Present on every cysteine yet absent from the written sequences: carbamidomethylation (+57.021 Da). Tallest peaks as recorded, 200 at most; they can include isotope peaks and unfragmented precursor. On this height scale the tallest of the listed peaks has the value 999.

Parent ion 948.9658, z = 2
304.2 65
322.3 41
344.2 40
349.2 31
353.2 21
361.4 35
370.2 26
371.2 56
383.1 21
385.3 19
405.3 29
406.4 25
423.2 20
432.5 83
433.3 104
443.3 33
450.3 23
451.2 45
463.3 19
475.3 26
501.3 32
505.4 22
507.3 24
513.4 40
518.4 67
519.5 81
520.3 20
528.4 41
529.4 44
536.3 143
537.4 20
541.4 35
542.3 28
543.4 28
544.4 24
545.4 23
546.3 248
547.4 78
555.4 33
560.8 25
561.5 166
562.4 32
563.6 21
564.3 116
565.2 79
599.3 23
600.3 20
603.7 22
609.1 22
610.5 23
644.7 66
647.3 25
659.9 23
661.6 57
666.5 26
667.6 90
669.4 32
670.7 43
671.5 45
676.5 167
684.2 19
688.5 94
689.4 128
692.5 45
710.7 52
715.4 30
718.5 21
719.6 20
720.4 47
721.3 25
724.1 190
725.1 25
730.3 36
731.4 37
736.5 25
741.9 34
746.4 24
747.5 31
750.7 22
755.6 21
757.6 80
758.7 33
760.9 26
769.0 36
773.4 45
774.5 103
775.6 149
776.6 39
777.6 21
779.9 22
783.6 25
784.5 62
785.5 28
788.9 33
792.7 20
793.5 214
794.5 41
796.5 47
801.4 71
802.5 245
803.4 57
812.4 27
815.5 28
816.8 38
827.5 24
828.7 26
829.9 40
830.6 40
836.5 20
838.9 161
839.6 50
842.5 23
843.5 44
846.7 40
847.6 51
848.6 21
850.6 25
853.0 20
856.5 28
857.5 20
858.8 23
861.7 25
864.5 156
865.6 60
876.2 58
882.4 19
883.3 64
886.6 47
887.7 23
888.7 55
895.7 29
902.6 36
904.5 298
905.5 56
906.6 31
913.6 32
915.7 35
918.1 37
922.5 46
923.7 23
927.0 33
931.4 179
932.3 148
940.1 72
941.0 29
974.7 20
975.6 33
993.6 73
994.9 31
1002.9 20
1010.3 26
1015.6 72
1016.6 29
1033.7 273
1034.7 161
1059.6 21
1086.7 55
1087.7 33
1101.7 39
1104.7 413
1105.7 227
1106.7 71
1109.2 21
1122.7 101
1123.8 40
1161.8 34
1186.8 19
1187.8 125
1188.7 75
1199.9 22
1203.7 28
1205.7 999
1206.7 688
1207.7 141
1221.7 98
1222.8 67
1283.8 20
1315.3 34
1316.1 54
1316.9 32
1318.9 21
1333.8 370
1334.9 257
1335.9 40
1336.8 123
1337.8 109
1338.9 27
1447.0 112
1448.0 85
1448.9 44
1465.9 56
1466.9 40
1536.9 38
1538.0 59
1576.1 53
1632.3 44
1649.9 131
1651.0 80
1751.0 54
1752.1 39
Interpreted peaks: y3 +LTK 361.4, y4 +A 432.5, y5 +E 561.5, y6 +D 676.5, y8 +EV 904.5, y9 +E 1033.7, y10 +A 1104.7, y11 +T 1205.7, y12 +K 1333.8, y12(2+) 667.6, y13 +L 1447.0, y13(2+) 724.1, y15(2+) +TE 838.9, b3 +GYT 322.3, b4 +E 451.2, b5 +L 564.3, b6 +K 692.5, b7 +T 793.5, b8 +A 864.5, b9 +E 993.6, b10 +E 1122.7, b11 +V 1221.7, b12 +D 1336.8, b13 +E 1465.9, b14 +A 1536.9, b15 +L 1649.9, b16 +T 1751.0, y7-H2O 757.6, y9-H2O 1015.6, y10-H2O 1086.7, y11-H2O 1187.8, b3-H2O 304.2, b4-H2O 433.3, b5-H2O 546.3, b8-NH3 847.6, b9-H2O 975.6, b11-H2O 1203.7, a5 536.3, y7 or b7-H2O 775.6, b5-H2O 13C 547.4, y5 13C 562.4, y7-H2O 13C 758.7, b7 13C 794.5, b8-NH3 13C 848.6, b8 13C 865.6, y8 13C 905.5, y9 13C 1034.7, y10 13C 1105.7, b10 13C 1123.8, y11 13C 1206.7, b11 13C 1222.8, y12 13C 1334.9, b12 13C 1337.8, y13 13C 1448.0, b13 13C 1466.9, b15 13C 1651.0, b16 13C 1752.1
Top candidate: GYTELKTAEEVDEALTK [near certain]
Mods: none
Elemental formula: C82H133N19O32
Monoisotopic mass: 1895.9364 Da
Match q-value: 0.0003
Neutral mass: 1895.917 Da
Peptide ends: one end was not made by the enzyme
Residues whose order the peaks leave open: G1-Y2

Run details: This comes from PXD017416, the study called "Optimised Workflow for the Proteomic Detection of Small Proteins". The specimen is from Bacillus subtilis subsp. subtilis str. 168. Sample conditions: strain: 168 trp+; material: cells (intracellular proteins); extract: Arg-C digest; method: LTQ Orbitrap Elite, CID. Frag. method: CID. Fragment masses are of low resolution, good to about 0.5 m/z.